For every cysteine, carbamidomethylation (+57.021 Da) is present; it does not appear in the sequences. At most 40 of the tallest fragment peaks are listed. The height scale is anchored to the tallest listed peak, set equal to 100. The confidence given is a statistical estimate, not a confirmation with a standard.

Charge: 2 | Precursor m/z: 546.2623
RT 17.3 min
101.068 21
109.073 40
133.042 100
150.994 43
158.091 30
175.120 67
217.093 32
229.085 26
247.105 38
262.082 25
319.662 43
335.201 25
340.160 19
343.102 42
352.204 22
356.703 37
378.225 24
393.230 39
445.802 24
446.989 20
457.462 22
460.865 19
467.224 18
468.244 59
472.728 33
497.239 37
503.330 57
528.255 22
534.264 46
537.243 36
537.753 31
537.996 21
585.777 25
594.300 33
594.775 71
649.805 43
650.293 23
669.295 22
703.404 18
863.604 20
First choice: [Formyl]-EACEASLKR
Est. probability: 0.65
Precursor neutral mass: 1090.510 Da
Fragment annotation: C(cam) immonium = 133.042, y1-NH3 = 158.091, y1 = 175.120, b2 = 229.085, y6++ = 352.204, y4 = 503.330, prec-NH3++ = 537.753, y6 = 703.404

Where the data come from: Biological source: Morus alba. The digestion used trypsin. Instrument used: 6550 iFunnel Q-TOF LC/MS. Fragmentation used: CID.